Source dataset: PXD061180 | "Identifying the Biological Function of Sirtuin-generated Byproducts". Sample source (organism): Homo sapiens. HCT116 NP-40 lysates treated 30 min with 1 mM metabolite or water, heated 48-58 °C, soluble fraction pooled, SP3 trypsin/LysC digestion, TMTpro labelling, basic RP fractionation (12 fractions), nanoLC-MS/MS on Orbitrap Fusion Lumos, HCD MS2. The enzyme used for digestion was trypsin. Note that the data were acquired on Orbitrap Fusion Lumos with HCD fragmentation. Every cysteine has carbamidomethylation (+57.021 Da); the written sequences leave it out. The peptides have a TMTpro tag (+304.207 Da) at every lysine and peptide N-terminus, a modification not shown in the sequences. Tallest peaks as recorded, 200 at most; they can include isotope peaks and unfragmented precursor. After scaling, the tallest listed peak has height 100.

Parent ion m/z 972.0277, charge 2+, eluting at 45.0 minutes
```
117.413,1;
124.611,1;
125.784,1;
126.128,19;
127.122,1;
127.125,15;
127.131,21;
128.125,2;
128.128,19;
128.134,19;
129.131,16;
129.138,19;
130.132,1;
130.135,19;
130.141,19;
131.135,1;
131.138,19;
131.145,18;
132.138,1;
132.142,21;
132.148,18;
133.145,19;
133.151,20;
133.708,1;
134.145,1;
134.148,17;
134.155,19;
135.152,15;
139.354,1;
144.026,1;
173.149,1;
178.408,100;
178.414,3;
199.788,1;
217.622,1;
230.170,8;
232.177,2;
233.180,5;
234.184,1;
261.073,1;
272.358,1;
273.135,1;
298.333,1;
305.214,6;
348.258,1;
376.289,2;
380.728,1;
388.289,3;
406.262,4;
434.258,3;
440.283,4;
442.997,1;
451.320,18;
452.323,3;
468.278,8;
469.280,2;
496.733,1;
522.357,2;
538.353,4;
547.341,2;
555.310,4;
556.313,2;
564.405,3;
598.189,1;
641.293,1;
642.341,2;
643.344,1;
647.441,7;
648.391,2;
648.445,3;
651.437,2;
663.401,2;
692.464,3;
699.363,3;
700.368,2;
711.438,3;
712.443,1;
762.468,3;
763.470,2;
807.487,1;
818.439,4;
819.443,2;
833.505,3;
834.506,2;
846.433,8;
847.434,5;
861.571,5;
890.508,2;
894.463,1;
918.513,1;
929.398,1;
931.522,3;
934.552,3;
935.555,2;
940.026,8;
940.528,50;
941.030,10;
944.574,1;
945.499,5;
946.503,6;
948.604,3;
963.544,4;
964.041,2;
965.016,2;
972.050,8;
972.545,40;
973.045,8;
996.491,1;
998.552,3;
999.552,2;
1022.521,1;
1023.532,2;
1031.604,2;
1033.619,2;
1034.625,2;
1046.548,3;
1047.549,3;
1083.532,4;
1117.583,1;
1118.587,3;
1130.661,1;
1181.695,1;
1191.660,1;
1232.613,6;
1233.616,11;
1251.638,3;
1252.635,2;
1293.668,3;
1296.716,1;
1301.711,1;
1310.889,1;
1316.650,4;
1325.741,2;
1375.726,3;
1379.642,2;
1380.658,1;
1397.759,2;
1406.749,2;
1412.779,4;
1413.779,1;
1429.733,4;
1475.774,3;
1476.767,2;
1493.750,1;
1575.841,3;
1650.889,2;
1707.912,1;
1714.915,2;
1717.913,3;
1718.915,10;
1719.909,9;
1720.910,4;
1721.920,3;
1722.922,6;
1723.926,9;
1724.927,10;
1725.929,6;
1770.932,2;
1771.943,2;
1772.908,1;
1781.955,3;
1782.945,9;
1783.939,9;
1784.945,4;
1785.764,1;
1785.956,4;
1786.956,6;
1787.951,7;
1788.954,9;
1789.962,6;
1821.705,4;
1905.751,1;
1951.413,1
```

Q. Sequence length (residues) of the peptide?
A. Peptide length = 12 residues.

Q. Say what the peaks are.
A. y1 = 451.320 | y2 = 564.405 | y3 = 711.438 | y6 = 998.552 | y9 = 1301.711 | y11 = 1475.774 | b1 = 468.278 | b2 = 555.310 | b3 = 642.341 | b4 = 699.363 | b5 = 846.433 | b6 = 945.499 | b7 = 1046.548 | b8 = 1117.583 | b9 = 1232.613 | b10 = 1379.642 | y3-CH4SO = 647.441 | y4-CH4SO = 762.468 | y5-CH4SO = 833.505 | y6-CH4SO = 934.552 | y7-CH4SO = 1033.619 | a1 = 440.283 | a5 = 818.439 | precursor-CH4SO²⁺ = 940.026 | cleaved tag = 305.214 | tag reporter = 126.128 | tag reporter = 127.122 | tag reporter = 127.125 | tag reporter = 127.131 | tag reporter = 128.125 | tag reporter = 128.128 | tag reporter = 128.134 | tag reporter = 129.131 | tag reporter = 129.138 | tag reporter = 130.132 | tag reporter = 130.135 | tag reporter = 130.141 | tag reporter = 131.135 | tag reporter = 131.138 | tag reporter = 131.145 | tag reporter = 132.138 | tag reporter = 132.142 | tag reporter = 132.148 | tag reporter = 133.145 | tag reporter = 133.151 | tag reporter = 134.145 | tag reporter = 134.148 | tag reporter = 134.155 | tag reporter = 135.152 | y1 13C = 452.323 | b1 13C = 469.280 | b2 13C = 556.313 | b3 13C = 643.344 | y3-CH4SO 13C = 648.445 | b4 13C = 700.368 | y3 13C = 712.443 | y4-CH4SO 13C = 763.470 | a5 13C = 819.443 | y5-CH4SO 13C = 834.506 | b5 13C = 847.434 | y6-CH4SO 13C = 935.555 | b6 13C = 946.503 | y6 13C = 999.552 | y7-CH4SO 13C = 1034.625 | b7 13C = 1047.549 | y11 13C = 1476.767

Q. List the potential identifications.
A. YSSGFVTADM[Oxidation]IK
Assignment confidence: 99%

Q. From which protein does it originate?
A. NADH-cytochrome b5 reductase 2 (CYB5R2, Q6BCY4), residues 223 to 234.

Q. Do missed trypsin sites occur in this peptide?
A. Count: 0.

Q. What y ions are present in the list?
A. y1, y2, y3, y6, y9 and y11.

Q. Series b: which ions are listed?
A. b1, b2, b3, b4, b5, b6, b7, b8, b9 and b10.